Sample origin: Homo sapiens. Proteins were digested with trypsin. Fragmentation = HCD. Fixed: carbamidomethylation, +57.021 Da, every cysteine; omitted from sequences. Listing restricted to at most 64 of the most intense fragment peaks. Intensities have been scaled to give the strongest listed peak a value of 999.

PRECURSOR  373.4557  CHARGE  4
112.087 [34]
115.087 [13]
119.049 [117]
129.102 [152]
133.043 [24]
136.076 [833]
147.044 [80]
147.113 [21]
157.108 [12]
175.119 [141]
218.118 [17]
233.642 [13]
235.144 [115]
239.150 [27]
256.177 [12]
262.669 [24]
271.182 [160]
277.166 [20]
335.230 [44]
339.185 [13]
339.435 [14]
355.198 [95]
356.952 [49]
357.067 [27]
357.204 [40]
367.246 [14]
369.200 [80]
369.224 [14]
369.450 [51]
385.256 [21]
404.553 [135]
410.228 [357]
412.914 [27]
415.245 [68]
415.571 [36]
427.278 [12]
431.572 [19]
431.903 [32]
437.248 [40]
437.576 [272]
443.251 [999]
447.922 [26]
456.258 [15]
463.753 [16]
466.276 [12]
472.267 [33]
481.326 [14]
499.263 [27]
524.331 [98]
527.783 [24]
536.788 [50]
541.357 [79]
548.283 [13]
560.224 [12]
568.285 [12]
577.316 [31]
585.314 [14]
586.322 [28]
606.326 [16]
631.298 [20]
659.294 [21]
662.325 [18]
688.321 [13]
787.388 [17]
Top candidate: YVRENCKPLRR (99%)
PTMs: only the fixed ones
Chemical formula: C63H107N23O17S
Mass error: +0.1 ppm
Matched intensity: 69%
Bond coverage: 8 of 10
Residues the ladder does not order: P8-R10
Fragment assignments:
112.087 [34] [R-NH3 immonium]
115.087 [13] [unknown]
119.049 [117] [unknown]
129.102 [152] [unknown]
133.043 [24] [C(cam) immonium]
136.076 [833] [Y immonium]
147.044 [80] [unknown]
147.113 [21] [unknown]
157.108 [12] [y1-H2O]
175.119 [141] [y1]
218.118 [17] [unknown]
233.642 [13] [unknown]
235.144 [115] [a2]
239.150 [27] [unknown]
256.177 [12] [int. VR]
262.669 [24] [y4-NH3++]
271.182 [160] [y4++]
277.166 [20] [y6+++]
335.230 [44] [y5++]
339.185 [13] [unknown]
339.435 [14] [unknown]
355.198 [95] [unknown]
356.952 [49] [unknown]
357.067 [27] [unknown]
357.204 [40] [unknown]
367.246 [14] [int. PLR]
369.200 [80] [parent-NH3++++]
369.224 [14] [unknown]
369.450 [51] [parent-NH3++++ isotope]
385.256 [21] [unknown]
404.553 [135] [unknown]
410.228 [357] [y9+++]
412.914 [27] [unknown]
415.245 [68] [y6++]
415.571 [36] [unknown]
427.278 [12] [y3-NH3]
431.572 [19] [unknown]
431.903 [32] [unknown]
437.248 [40] [unknown]
437.576 [272] [unknown]
443.251 [999] [y10+++]
447.922 [26] [unknown]
456.258 [15] [unknown]
463.753 [16] [y7-NH3++]
466.276 [12] [unknown]
472.267 [33] [y7++]
481.326 [14] [unknown]
499.263 [27] [int. VREN]
524.331 [98] [y4-NH3]
527.783 [24] [y8-H2O++]
536.788 [50] [y8++]
541.357 [79] [y4]
548.283 [13] [b4]
560.224 [12] [int. RENC]
568.285 [12] [unknown]
577.316 [31] [unknown]
585.314 [14] [unknown]
586.322 [28] [unknown]
606.326 [16] [y9-NH3++]
631.298 [20] [unknown]
659.294 [21] [unknown]
662.325 [18] [b5]
688.321 [13] [unknown]
787.388 [17] [unknown]